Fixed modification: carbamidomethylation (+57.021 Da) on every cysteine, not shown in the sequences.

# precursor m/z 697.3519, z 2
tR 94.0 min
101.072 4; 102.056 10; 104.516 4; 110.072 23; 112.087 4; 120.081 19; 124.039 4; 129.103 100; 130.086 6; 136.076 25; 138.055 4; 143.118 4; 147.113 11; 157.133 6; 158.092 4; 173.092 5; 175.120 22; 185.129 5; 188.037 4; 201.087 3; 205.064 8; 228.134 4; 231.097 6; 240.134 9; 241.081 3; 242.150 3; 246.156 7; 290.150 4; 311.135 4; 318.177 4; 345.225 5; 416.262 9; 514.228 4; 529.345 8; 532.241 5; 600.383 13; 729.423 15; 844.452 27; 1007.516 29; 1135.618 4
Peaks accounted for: 102.06 is a1, 112.09 is imm R-NH3, 136.08 is imm Y, 157.13 is int AL-CO, 158.09 is y1-NH3, 173.09 is int EA-CO, 175.12 is y1, 185.13 is int AL, 201.09 is int EA, 231.10 is a2, 241.08 is b2-H2O, 242.15 is int AVA, 246.16 is y2, 345.23 is y3, 416.26 is y4, 529.35 is y5, 532.24 is b4-H2O, 600.38 is y6, 729.42 is y7, 844.45 is y8, 1007.52 is y9, 1135.62 is y10
Candidate peptides:
* EEKYDEALAVAR	confident, 99%
Modified residues: none; Elemental formula: C60H96N16O22; Explained intensity: 50%; Bond coverage: 10 of 11; From protein: Methionine synthase (metH, A0ABR4RHF8); Location: 388-399; Protein's organism: Bordetella bronchiseptica

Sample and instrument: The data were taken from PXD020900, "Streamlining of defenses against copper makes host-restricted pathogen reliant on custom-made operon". The sample was prepared from Bordetella bronchiseptica. The peptides result from digestion with trypsin. Run on Q Exactive.